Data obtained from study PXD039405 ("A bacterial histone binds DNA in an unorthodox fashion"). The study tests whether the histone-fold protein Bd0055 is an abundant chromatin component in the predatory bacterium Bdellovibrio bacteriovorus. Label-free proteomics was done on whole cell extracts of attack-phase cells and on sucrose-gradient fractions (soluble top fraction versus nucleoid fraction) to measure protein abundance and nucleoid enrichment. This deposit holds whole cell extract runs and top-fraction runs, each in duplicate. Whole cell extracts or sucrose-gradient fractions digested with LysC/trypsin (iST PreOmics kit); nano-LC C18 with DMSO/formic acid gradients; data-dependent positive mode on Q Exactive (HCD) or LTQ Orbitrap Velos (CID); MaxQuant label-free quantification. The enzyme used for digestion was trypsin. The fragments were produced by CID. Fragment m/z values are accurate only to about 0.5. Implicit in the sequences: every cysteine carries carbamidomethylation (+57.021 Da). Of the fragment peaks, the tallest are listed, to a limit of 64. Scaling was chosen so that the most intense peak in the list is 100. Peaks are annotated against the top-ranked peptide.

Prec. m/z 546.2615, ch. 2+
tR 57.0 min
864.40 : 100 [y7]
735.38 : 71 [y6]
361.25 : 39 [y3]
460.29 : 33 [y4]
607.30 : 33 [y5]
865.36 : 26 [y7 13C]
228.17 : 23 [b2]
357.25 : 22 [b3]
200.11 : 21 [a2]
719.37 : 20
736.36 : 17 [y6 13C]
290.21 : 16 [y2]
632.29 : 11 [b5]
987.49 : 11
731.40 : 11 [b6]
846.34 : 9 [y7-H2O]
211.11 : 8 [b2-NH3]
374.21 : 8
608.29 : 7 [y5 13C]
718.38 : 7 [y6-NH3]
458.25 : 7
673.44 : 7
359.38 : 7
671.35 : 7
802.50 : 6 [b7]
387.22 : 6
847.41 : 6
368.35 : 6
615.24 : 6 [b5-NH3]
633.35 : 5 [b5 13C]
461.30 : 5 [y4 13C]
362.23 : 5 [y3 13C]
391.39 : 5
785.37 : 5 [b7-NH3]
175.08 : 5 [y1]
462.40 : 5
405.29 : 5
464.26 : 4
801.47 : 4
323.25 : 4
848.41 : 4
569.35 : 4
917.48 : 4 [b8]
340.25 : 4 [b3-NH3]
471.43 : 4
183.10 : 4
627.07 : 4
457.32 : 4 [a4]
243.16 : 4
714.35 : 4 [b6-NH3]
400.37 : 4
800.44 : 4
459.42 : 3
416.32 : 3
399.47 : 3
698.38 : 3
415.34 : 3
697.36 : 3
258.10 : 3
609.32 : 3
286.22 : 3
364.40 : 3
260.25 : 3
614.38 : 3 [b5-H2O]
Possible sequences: {"NLEQM[+15.9949]VADR": "99%"}
Calculated mass: 1090.5077 Da
Error: +0.7 ppm
Share of listed intensity explained: 74%
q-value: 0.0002
Residues the ladder does not order: N1-L2